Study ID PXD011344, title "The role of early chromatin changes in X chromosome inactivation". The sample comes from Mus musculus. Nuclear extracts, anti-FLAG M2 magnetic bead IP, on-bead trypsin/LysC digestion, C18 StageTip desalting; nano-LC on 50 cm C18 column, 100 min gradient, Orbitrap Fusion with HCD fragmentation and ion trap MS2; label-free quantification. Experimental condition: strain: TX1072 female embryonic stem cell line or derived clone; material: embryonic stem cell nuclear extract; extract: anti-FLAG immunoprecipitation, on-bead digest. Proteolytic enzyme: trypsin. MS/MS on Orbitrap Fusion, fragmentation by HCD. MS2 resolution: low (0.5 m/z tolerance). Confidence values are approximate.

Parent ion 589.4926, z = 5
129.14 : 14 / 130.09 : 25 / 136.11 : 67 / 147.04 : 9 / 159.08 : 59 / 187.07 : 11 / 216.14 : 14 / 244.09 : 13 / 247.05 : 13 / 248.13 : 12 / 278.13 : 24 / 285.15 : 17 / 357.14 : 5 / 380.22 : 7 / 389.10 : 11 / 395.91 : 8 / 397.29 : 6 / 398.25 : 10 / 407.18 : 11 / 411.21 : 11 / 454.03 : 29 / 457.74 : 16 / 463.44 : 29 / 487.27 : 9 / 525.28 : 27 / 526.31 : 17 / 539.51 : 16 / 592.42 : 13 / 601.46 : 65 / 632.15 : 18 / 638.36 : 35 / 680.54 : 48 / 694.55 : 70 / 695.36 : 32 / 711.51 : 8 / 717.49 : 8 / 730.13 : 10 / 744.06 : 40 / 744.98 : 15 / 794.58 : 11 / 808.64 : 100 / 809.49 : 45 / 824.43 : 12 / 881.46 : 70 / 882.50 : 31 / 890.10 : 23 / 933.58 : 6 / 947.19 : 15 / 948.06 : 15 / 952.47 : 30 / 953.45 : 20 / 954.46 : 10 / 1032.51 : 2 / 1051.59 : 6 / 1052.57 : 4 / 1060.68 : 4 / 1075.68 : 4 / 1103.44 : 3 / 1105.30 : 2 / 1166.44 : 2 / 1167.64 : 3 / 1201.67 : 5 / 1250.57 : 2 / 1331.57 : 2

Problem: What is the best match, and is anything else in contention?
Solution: HFLLGHSHGTNWVEYNVAGWLNYTK
Conf.: confident
Other possibilities: -

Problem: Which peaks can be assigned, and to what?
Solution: 129.14 = y1-H2O+; 130.09 = y1-NH3+; 136.11 = imm Y; 147.04 = y1+; 159.08 = imm W; 248.13 = y2+; 285.15 = b2+; 380.22 = b3-H2O+; 398.25 = b3+; 411.21 = y3+; 463.44 = b12+++; 525.28 = y4+; 539.51 = b14+++; 601.46 = b11++; 638.36 = y5+; 694.55 = b12++; 744.06 = b13++; 808.64 = b14++; 824.43 = y6+; 881.46 = y7+; 882.50 = y7+ 13C; 890.10 = b15++; 947.19 = b16++; 952.47 = y8+; 953.45 = y8+ 13C; 1051.59 = y9+; 1052.57 = y9+ 13C; 1060.68 = b19++; 1201.67 = b11+

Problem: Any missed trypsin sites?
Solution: No missed cleavages.